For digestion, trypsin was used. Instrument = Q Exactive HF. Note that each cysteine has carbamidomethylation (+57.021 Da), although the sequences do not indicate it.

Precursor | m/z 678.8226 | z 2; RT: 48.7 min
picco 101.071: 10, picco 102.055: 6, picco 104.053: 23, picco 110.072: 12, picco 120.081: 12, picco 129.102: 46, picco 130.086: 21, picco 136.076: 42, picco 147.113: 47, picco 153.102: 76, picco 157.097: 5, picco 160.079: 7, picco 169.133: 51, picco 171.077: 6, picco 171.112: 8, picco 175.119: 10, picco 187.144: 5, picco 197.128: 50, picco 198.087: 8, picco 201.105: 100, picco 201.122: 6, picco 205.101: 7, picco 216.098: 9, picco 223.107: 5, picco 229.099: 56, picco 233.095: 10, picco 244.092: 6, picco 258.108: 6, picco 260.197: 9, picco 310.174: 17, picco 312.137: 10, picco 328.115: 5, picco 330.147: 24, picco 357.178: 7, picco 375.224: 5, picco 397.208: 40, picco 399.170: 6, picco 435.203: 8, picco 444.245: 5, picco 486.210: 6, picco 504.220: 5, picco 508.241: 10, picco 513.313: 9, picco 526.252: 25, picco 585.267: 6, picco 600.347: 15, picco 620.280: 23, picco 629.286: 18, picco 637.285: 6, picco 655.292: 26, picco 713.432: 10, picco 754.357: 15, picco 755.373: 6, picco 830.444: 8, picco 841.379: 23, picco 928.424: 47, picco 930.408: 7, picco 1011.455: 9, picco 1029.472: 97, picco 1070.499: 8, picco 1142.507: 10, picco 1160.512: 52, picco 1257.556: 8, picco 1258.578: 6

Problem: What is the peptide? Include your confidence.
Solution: VPMTSSVEESYK
Confidence: confident, 99%

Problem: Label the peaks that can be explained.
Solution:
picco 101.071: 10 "?", picco 102.055: 6 "imm E", picco 104.053: 23 "imm M", picco 110.072: 12 "?", picco 120.081: 12 "?", picco 129.102: 46 "y1-H2O", picco 130.086: 21 "y1-NH3", picco 136.076: 42 "imm Y", picco 147.113: 47 "y1", picco 153.102: 76 "?", picco 157.097: 5 "?", picco 160.079: 7 "?", picco 169.133: 51 "a2", picco 171.077: 6 "?", picco 171.112: 8 "?", picco 175.119: 10 "?", picco 187.144: 5 "?", picco 197.128: 50 "b2", picco 198.087: 8 "?", picco 201.105: 100 "int. PM-CO", picco 201.122: 6 "?", picco 205.101: 7 "int. MT-CO", picco 216.098: 9 "?", picco 223.107: 5 "?", picco 229.099: 56 "int. PM", picco 233.095: 10 "int. MT", picco 244.092: 6 "?", picco 258.108: 6 "?", picco 260.197: 9 "?", picco 310.174: 17 "y2", picco 312.137: 10 "int. PMT-H2O", picco 328.115: 5 "?", picco 330.147: 24 "int. PMT", picco 357.178: 7 "?", picco 375.224: 5 "?", picco 397.208: 40 "y3", picco 399.170: 6 "?", picco 435.203: 8 "?", picco 444.245: 5 "?", picco 486.210: 6 "?", picco 504.220: 5 "?", picco 508.241: 10 "y4-H2O", picco 513.313: 9 "?", picco 526.252: 25 "y4", picco 585.267: 6 "b6-H2O", picco 600.347: 15 "?", picco 620.280: 23 "y11-H2O 2+", picco 629.286: 18 "y11 2+", picco 637.285: 6 "y5-H2O", picco 655.292: 26 "y5", picco 713.432: 10 "?", picco 754.357: 15 "y6", picco 755.373: 6 "?", picco 830.444: 8 "?", picco 841.379: 23 "?", picco 928.424: 47 "y8", picco 930.408: 7 "?", picco 1011.455: 9 "y9-H2O", picco 1029.472: 97 "y9", picco 1070.499: 8 "?", picco 1142.507: 10 "y10-H2O", picco 1160.512: 52 "y10", picco 1257.556: 8 "y11", picco 1258.578: 6 "?"

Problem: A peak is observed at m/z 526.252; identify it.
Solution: m/z 526.252 is y4: the last 4 residues (ESYK), charge 1+.